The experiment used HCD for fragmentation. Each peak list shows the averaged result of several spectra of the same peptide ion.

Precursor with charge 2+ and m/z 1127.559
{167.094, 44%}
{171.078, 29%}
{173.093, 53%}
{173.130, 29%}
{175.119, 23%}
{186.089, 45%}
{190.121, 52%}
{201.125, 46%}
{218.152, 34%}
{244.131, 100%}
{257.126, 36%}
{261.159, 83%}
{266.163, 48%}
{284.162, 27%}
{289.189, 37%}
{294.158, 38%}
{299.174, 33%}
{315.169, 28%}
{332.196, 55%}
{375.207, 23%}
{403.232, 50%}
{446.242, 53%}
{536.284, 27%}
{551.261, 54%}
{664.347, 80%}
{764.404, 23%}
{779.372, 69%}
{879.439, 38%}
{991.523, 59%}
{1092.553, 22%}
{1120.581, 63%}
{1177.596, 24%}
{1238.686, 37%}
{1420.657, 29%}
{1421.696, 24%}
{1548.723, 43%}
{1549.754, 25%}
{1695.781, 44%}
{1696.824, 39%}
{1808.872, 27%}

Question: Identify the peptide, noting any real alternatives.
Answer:
1) LGEHNIDVLEGNEQFINAAK[Carbamyl], probability 99%

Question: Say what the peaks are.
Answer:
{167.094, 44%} unknown
{171.078, 29%} unknown
{173.093, 53%} y1-17
{173.130, 29%} unknown
{175.119, 23%} unknown
{186.089, 45%} int. NA
{190.121, 52%} y1
{201.125, 46%} unknown
{218.152, 34%} unknown
{244.131, 100%} y2-17
{257.126, 36%} int. NAA
{261.159, 83%} y2
{266.163, 48%} unknown
{284.162, 27%} unknown
{289.189, 37%} unknown
{294.158, 38%} unknown
{299.174, 33%} int. INA
{315.169, 28%} y3-17
{332.196, 55%} y3
{375.207, 23%} int. FIN
{403.232, 50%} unknown
{446.242, 53%} y4
{536.284, 27%} unknown
{551.261, 54%} b5
{664.347, 80%} b6
{764.404, 23%} unknown
{779.372, 69%} b7
{879.439, 38%} unknown
{991.523, 59%} b9
{1092.553, 22%} unknown
{1120.581, 63%} b10
{1177.596, 24%} b11
{1238.686, 37%} unknown
{1420.657, 29%} b13
{1421.696, 24%} unknown
{1548.723, 43%} b14
{1549.754, 25%} unknown
{1695.781, 44%} b15
{1696.824, 39%} unknown
{1808.872, 27%} b16

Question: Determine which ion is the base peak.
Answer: The peak at m/z 244.131 is the ion y2-17, which here means the last 2 residues (AK), charge 1+ after loss of ammonia.

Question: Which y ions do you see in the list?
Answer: y1, y2, y3 and y4.